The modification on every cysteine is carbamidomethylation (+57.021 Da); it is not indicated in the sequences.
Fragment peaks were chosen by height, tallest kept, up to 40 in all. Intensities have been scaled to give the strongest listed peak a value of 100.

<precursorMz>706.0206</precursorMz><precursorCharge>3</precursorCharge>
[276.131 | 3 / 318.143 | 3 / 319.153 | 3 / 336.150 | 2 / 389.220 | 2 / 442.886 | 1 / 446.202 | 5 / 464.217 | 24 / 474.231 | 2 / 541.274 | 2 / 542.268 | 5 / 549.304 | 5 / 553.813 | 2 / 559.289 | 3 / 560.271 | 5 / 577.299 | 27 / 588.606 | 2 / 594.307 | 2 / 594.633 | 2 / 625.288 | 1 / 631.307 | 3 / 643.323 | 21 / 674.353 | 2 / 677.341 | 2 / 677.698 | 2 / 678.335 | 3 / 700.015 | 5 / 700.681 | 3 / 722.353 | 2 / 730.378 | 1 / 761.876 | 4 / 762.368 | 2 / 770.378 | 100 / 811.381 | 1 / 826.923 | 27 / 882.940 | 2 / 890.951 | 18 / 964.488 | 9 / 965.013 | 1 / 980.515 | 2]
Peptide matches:
  STFQIPSSSSNHIVTYYGK, probability 0.99
Elemental formula: C95H142N24O31
Calculated mass: 2115.0273 Da
Explained intensity: 87%
Cleavages seen: 9 of 18
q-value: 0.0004
Stretches of unproven order: S1-T2, S8-N11, H12-I13, T15-K19
Fragment annotation: 631.31 y5, 730.38 y6 +V, 980.52 y8 +HI, 678.34 y12++, 770.38 y14++ +PS, 826.92 y15++ +I, 890.95 y16++ +Q, 964.49 y17++ +F, 643.32 y17+++, 336.15 b3 +STF, 464.22 b4 +Q, 577.30 b5 +I, 674.35 b6 +P, 761.88 y14-NH3++, 318.14 b3-H2O, 446.20 b4-H2O, 559.29 b5-H2O, 560.27 b5-NH3, 549.30 a5, 700.02 precursor-H2O+++, 389.22 int(FQI)

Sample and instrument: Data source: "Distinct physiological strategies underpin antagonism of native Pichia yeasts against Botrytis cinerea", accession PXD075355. Organisms in this study: Pichia kudriavzevii and Pichia kluyveri. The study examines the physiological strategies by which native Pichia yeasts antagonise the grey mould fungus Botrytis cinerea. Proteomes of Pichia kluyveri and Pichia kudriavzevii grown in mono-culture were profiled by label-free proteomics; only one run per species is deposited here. Sample conditions: material: cells from culture; treatment: mono-culture. Digested with trypsin. Data were collected on timsTOF Pro.